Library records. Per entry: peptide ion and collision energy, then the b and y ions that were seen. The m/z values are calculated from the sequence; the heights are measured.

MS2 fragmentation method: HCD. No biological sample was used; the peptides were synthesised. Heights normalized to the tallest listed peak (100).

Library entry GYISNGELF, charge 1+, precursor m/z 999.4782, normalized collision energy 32
166.086 = 23.3 y1;
221.092 = 100.0 b2;
279.170 = 55.4 y2;
334.176 = 81.3 b3;
421.208 = 35.9 b4;
535.251 = 6.3 b5;
592.273 = 17.2 b6;
721.315 = 14.0 b7

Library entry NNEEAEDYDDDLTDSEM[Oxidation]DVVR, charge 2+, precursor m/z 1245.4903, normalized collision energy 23
175.119 = 55.8 y1;
229.093 = 18.9 b2;
274.187 = 32.6 y2;
358.136 = 33.2 b3;
373.256 = 11.5 y3;
487.178 = 45.1 b4;
488.283 = 10.0 y4;
558.215 = 37.1 b5;
635.318 = 20.6 y5;
687.258 = 40.9 b6;
764.361 = 21.8 y6;
802.285 = 44.3 b7;
851.393 = 60.5 y7;
965.348 = 22.8 b8;
966.420 = 68.4 y8;
1067.467 = 100.0 y9;
1080.375 = 23.6 b9;
1131.447 = 20.6 y19++;
1180.551 = 24.1 y10;
1188.469 = 9.2 y20++;
1195.402 = 16.1 b10;
1295.578 = 32.8 y11;
1310.429 = 21.0 b11;
1410.605 = 25.3 y12;
1423.513 = 26.2 b12;
1525.632 = 39.2 y13;
1639.588 = 8.4 b14;
1803.723 = 18.3 y15

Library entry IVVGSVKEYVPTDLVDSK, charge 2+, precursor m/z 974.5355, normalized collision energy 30
147.113 = 5.4 y1;
213.160 = 25.2 b2;
234.145 = 33.6 y2;
312.228 = 4.3 b3;
349.172 = 26.7 y3;
369.250 = 4.1 b4;
448.240 = 11.9 y4;
456.282 = 10.5 b5;
555.350 = 5.9 b6;
561.324 = 14.4 y5;
676.351 = 3.0 y6;
683.445 = 3.3 b7;
694.377 = 2.6 b13++;
697.364 = 4.7 y12++;
746.898 = 1.4 y13++;
777.399 = 3.6 y7;
790.414 = 1.4 y14++;
812.488 = 11.8 b8;
818.925 = 7.7 y15++;
868.459 = 17.5 y16++;
874.452 = 59.5 y8;
917.993 = 4.5 y17++;
973.520 = 11.8 y9;
975.551 = 100.0 b9;
1074.619 = 24.8 b10;
1136.583 = 12.7 y10;
1265.626 = 13.9 y11;
1387.747 = 4.1 b13;
1393.721 = 15.1 y12;
1492.789 = 2.1 y13;
1500.831 = 1.8 b14;
1579.821 = 2.1 y14;
1599.899 = 2.0 b15;
1636.843 = 2.9 y15;
1714.926 = 2.7 b16;
1735.911 = 2.5 y16

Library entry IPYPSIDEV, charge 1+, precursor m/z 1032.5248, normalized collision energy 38
211.144 = 100.0 b2;
247.129 = 11.2 y2;
362.156 = 11.8 y3;
374.207 = 21.0 b3;
471.260 = 11.2 b4;
475.240 = 5.1 y4;
558.292 = 10.1 b5;
659.325 = 72.7 y6;
786.403 = 6.3 b7;
822.388 = 12.0 y7

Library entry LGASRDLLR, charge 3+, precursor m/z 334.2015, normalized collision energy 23
171.113 = 1.6 b2;
175.119 = 1.3 y1;
288.203 = 0.2 y2;
336.711 = 0.1 y5++;
357.201 = 0.1 b7++;
380.227 = 1.7 y6++;
401.287 = 1.3 y3;
415.746 = 12.9 y7++;
444.257 = 100.0 y8++;
516.314 = 0.5 y4;
600.310 = 0.3 b6;
713.394 = 1.3 b7

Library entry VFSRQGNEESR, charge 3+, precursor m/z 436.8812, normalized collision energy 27
175.119 = 1.2 y1;
247.144 = 4.3 b2;
262.151 = 7.4 y2;
334.176 = 0.2 b3;
391.194 = 3.3 y3;
410.183 = 0.3 y7++;
459.725 = 0.2 b8++;
488.234 = 2.1 y8++;
520.236 = 2.5 y4;
524.246 = 0.9 b9++;
531.750 = 100.0 y9++;
605.284 = 94.1 y10++;
618.336 = 0.3 b5;
634.279 = 0.9 y5;
675.357 = 0.5 b6;
691.301 = 1.3 y6;
789.400 = 0.5 b7;
819.359 = 1.8 y7;
918.443 = 0.2 b8

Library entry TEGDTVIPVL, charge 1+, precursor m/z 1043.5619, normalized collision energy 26
231.098 = 2.6 b2;
231.170 = 1.2 y2;
288.119 = 1.6 b3;
328.223 = 32.7 y3;
403.146 = 21.8 b4;
441.307 = 30.9 y4;
504.194 = 8.8 b5;
540.376 = 0.8 y5;
603.262 = 75.3 b6;
716.346 = 100.0 b7;
813.399 = 4.4 b8;
912.467 = 12.1 b9

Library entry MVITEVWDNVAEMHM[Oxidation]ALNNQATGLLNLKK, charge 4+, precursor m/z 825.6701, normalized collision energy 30
147.113 = 20.6 y1;
231.116 = 100.0 b2;
275.208 = 12.9 y2;
296.196 = 7.8 y8+++;
344.200 = 28.2 b3;
388.292 = 8.1 y3;
445.248 = 14.2 b4;
502.335 = 7.7 y4;
574.291 = 14.1 b5;
615.419 = 11.2 y5;
673.359 = 15.0 b6;
785.524 = 23.6 y7;
814.414 = 9.8 y22+++;
859.438 = 10.0 b7;
876.440 = 8.0 y23+++;
886.572 = 47.0 y8;
891.488 = 22.6 y16++;
909.463 = 9.9 y24+++;
957.008 = 10.8 y17++;
1021.530 = 10.4 y18++;
1057.048 = 23.6 y19++;
1106.583 = 8.2 y20++;
1163.604 = 12.8 y21++;
1221.117 = 17.2 y22++;
1314.157 = 17.9 y23++

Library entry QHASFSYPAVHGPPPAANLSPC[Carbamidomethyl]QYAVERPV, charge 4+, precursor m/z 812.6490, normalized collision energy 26
215.139 = 24.5 y2;
266.125 = 13.6 b2;
371.240 = 12.8 y3;
500.283 = 22.5 y4;
599.351 = 8.2 y5;
609.800 = 100.0 y10++;
653.316 = 22.3 y11++;
670.388 = 23.6 y6;
690.328 = 11.1 b13++;
822.900 = 13.4 b16++;
833.452 = 15.3 y7;
858.418 = 18.7 b17++;
915.440 = 47.3 b18++;
961.510 = 23.3 y8;
971.982 = 17.3 b19++;
983.496 = 10.1 y18++;
1015.498 = 33.5 b20++;
1121.541 = 20.9 y9;
1218.594 = 88.5 y10;
1282.596 = 9.9 b12;
1305.626 = 23.8 y11

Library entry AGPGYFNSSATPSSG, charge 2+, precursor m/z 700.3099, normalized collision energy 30
163.071 = 21.4 y2;
250.103 = 11.1 y3;
283.140 = 6.2 b4;
347.156 = 100.0 y4;
446.203 = 9.3 b5;
448.204 = 16.1 y5;
593.272 = 4.4 b6;
881.379 = 4.2 b9;
952.416 = 7.2 b10;
1053.464 = 13.8 b11

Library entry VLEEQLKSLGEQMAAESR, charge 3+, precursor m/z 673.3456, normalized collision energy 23
175.119 = 2.5 y1;
213.160 = 34.7 b2;
262.151 = 8.6 y2;
332.658 = 5.3 y6++;
342.202 = 7.7 b3;
391.194 = 8.2 y3;
396.687 = 5.5 y7++;
462.231 = 27.3 y4;
471.245 = 3.2 b4;
533.268 = 52.5 y5;
599.304 = 6.9 b5;
613.835 = 8.0 b11++;
653.825 = 12.3 y12++;
664.308 = 42.7 y6;
677.864 = 33.1 b12++;
710.367 = 9.0 y13++;
712.388 = 11.9 b6;
743.385 = 14.3 b13++;
774.396 = 13.1 y14++;
778.903 = 3.2 b14++;
792.367 = 7.8 y7;
814.422 = 2.5 b15++;
838.917 = 37.4 y15++;
878.943 = 2.6 b16++;
903.439 = 100.0 y16++;
921.409 = 3.2 y8;
927.515 = 8.1 b8;
959.981 = 14.2 y17++;
978.431 = 11.9 y9;
1040.599 = 3.0 b9;
1226.663 = 5.7 b11

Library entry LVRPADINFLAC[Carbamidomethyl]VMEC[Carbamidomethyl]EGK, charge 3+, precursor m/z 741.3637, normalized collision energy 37
147.113 = 11.9 y1;
204.134 = 29.1 y2;
213.160 = 10.6 b2;
326.692 = 6.5 b6++;
333.177 = 10.8 y3;
369.261 = 13.0 b3;
440.256 = 16.8 b8++;
493.208 = 43.2 y4;
513.790 = 18.4 b9++;
622.250 = 28.3 y5;
652.378 = 62.9 b6;
753.291 = 52.7 y6;
765.462 = 26.5 b7;
852.359 = 19.8 y7;
879.505 = 100.0 b8;
1012.390 = 17.1 y8;
1026.573 = 47.6 b9;
1083.427 = 27.2 y9;
1139.657 = 8.7 b10;
1196.511 = 9.1 y10;
1210.694 = 8.5 b11

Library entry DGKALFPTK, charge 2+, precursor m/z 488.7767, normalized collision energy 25
147.113 = 20.8 y1;
173.056 = 1.7 b2;
248.160 = 8.9 y2;
301.151 = 12.0 b3;
316.674 = 0.4 b6++;
345.213 = 58.3 y3;
365.200 = 1.8 b7++;
372.188 = 22.1 b4;
402.753 = 29.1 y7++;
415.724 = 1.7 b8++;
431.263 = 100.0 y8++;
485.272 = 22.7 b5;
492.282 = 34.9 y4;
605.366 = 31.2 y5;
632.340 = 37.1 b6;
676.403 = 85.1 y6;
729.393 = 3.1 b7;
804.498 = 2.8 y7;
830.441 = 11.5 b8;
861.519 = 0.5 y8